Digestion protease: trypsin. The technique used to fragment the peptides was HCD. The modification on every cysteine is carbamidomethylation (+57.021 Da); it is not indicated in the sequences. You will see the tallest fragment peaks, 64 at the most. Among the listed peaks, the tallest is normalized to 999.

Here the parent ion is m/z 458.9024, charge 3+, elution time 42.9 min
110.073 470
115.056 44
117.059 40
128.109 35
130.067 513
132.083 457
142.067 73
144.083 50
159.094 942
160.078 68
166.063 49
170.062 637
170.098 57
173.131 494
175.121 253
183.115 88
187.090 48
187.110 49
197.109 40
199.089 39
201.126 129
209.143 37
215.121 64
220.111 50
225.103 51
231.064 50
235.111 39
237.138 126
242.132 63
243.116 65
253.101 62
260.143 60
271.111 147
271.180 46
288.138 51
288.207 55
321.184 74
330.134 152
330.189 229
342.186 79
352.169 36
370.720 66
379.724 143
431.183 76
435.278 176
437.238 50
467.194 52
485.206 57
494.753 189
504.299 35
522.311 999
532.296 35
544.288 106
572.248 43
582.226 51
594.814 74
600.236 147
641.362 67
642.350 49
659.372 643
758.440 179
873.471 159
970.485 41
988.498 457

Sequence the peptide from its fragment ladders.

The precursor m/z of 458.9024 at charge 3+ translates to a neutral mass of 1373.685 Da.

From a start of water plus a proton (19.018), the y ions read from the C-terminal end:
y1 175.121: +156.103 = R
y2 288.207: +113.086 = L/I
y3 435.278: +147.071 = F
y4 522.311: +87.033 = S
y5 659.372: +137.061 = H
y6 758.440: +99.068 = V
y7 873.471: +115.031 = D
y8 988.498: +115.027 = D
The whole peptide (MH+) lies 386.19 above the last y ion, matching an unresolved gap

Together the steps give {386.19}DDVHSFLR, with each open stretch written as its mass. Each L may be isoleucine.

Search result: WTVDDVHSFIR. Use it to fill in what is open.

WTV accounts for the 386.19 gap (calc. 386.195).
The peptide's calculated mass is 1373.673 Da.

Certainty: high, 99%
Matched peaks: 110.073 (Imm-H) | 159.094 (Imm-W) | 173.131 (int(TV-CO)) | 175.121 (y1+) | 183.115 (int(TV-H2O)) | 201.126 (int(TV)) | 209.143 (int(VH-CO)) | 225.103 (int(HS)) | 231.064 (int(DD)) | 235.111 (int(SF)) | 237.138 (int(VH)) | 260.143 (a2+) | 271.180 (y2-NH3+) | 288.138 (b2+) | 288.207 (y2+) | 321.184 (y5-H2O++) | 330.134 (int(VDD)) | 330.189 (y5++) | 352.169 (int(DVH)) | 370.720 (y6-H2O++) | 379.724 (y6++) | 431.183 (int(TVDD)) | 435.278 (y3+) | 437.238 (y7++) | 467.194 (int(DDVH)) | 494.753 (y8++) | 504.299 (y4-H2O+) | 522.311 (y4+) | 544.288 (y9++) | 594.814 (y10++) | 641.362 (y5-H2O+) | 642.350 (y5-NH3+) | 659.372 (y5+) | 758.440 (y6+) | 873.471 (y7+) | 970.485 (y8-H2O+) | 988.498 (y8+)